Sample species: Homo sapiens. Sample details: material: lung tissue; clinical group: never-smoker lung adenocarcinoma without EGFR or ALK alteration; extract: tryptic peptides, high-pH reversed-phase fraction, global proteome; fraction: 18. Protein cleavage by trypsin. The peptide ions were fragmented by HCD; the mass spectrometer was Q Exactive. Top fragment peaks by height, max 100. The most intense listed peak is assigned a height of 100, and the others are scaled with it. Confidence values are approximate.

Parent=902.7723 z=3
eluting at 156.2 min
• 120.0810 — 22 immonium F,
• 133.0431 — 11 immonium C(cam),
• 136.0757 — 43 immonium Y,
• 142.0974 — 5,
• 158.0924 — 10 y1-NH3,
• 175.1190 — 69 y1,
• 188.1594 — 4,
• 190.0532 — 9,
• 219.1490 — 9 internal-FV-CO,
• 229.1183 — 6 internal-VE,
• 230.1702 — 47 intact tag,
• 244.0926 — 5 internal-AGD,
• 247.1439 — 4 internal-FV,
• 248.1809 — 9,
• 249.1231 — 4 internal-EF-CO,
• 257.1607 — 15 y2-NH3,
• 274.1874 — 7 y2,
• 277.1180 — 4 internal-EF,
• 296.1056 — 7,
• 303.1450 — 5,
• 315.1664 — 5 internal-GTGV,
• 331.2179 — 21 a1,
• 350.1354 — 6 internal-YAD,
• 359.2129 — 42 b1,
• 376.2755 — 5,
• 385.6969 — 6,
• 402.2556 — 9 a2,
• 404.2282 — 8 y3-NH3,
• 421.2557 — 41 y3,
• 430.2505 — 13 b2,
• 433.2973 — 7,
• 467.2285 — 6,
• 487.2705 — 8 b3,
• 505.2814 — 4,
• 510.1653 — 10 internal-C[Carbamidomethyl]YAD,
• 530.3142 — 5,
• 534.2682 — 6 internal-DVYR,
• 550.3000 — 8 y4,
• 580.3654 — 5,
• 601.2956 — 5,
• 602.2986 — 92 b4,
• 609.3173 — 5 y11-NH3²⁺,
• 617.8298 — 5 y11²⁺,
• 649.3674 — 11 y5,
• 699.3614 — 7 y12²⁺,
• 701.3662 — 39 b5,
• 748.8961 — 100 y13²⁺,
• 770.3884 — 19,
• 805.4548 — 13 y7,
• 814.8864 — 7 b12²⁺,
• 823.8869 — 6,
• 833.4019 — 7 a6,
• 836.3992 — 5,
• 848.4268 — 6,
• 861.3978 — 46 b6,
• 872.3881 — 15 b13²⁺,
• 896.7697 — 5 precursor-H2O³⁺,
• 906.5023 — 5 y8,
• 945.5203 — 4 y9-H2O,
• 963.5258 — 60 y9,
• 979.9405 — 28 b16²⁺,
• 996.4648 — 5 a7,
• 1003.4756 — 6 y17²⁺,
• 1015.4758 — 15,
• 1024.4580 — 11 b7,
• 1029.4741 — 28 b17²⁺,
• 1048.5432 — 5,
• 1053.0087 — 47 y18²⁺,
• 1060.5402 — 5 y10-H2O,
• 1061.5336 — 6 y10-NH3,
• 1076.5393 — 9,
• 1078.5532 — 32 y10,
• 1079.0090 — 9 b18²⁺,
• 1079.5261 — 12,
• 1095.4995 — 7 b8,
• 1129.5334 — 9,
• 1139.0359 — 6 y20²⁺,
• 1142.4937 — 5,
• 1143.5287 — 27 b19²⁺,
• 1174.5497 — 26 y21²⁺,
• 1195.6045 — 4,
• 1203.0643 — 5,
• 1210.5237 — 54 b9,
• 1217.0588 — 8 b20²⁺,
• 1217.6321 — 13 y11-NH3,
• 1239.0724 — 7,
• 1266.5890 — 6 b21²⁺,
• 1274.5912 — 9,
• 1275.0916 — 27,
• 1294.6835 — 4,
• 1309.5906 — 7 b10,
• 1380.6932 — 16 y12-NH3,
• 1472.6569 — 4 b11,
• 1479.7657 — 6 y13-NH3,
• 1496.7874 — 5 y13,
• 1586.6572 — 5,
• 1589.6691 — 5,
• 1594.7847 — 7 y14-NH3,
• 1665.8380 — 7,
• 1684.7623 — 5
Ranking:
#1 [TMT6plex]-EAGDVC[Carbamidomethyl]YADVYRDGTGVVEFVR 99%
Elemental formula: C115[13C]4H181N30[15N]O39S
Monoisotopic mass: 2705.2958 Da
Precursor mass error: -0.3 ppm
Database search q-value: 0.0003
Source protein: Serine/arginine-rich splicing factor 1 (SRSF1, Q07955)
Residues: 143-164
Protein's organism: Homo sapiens
Observed mass: 2705.295 Da
Order not fixed by the main ion series: none